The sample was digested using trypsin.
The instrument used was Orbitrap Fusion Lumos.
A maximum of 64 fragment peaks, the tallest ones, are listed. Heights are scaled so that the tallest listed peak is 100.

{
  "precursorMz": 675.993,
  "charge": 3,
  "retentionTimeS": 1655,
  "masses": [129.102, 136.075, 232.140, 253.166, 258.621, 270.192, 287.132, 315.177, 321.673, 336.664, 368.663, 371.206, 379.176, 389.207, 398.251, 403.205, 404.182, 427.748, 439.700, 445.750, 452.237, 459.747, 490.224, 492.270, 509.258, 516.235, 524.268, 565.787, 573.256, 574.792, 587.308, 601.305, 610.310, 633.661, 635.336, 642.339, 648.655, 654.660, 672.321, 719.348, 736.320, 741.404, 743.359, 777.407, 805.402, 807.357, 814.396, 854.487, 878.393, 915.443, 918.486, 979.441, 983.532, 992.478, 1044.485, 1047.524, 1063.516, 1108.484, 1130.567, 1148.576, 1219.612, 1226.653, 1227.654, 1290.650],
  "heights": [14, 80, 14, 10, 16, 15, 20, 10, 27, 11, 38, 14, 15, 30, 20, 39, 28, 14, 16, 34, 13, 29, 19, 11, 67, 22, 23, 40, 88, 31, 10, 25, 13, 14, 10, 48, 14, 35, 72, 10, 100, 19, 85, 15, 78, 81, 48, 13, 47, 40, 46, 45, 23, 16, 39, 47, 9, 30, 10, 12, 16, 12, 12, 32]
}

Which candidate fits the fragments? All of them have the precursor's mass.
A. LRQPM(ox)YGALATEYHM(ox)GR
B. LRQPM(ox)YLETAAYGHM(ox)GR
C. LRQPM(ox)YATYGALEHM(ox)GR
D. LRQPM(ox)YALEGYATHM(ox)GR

B

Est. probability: 99%
Explained peaks: y2 232.140 | y3 379.176 | y4 516.235 | y4^2 258.621 | y5 573.256 | y5^2 287.132 | y6 736.320 | y6^2 368.663 | y7 807.357 | y7^2 404.182 | y8 878.393 | y8^2 439.700 | y9 979.441 | y9^2 490.224 | y10 1108.484 | b2 270.192 | b3 398.251 | b5 642.339 | b5^2 321.673 | b6 805.402 | b6^2 403.205 | b7 918.486 | b7^2 459.747 | b8 1047.524 | b8^2 524.268 | b9 1148.576 | b9^2 574.792 | b10 1219.612 | b10^2 610.310 | b11 1290.650 | y3-CH4SO 315.177 | y4-CH4SO 452.237 | y5-CH4SO 509.258 | y6-CH4SO 672.321 | y6-CH4SO^2 336.664 | y7-CH4SO 743.359 | y8-CH4SO 814.396 | y9-CH4SO 915.443 | y10-CH4SO 1044.485 | b2-NH3 253.166 | b6-CH4SO 741.404 | b7-CH4SO 854.487 | b8-CH4SO 983.532 | b9-H2O 1130.567 | b9-H2O^2 565.787 | b10-H2O^2 601.305 | b11-CH4SO 1226.653 | a6 777.407 | p-CH4SO^3 654.660 | immonium Y 136.075 | b11-CH4SO M+1 1227.654